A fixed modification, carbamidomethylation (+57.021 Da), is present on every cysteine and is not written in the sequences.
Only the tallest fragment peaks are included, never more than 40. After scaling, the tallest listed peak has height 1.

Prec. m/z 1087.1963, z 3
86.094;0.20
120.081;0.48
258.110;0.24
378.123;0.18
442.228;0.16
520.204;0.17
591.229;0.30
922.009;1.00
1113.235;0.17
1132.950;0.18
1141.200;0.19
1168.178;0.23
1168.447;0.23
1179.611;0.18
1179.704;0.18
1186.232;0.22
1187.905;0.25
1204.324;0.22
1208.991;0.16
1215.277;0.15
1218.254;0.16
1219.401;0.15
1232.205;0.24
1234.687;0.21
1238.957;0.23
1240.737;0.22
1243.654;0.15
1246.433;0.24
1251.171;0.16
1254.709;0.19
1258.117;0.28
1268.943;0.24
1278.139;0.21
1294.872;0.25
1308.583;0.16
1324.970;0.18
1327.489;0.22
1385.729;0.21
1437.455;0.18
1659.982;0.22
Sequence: no peptide assigned

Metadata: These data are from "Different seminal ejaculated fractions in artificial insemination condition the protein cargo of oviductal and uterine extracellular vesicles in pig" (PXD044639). Biological source: Sus scrofa domesticus. Experimental condition: strain: Large White x Landrace crossbred sows; time: day 6 after onset of estrus or insemination; method: Agilent 6550 Q-TOF, reversed-phase C18, positive ESI, auto MS/MS. Digest: trypsin. Precursors were fragmented using CID.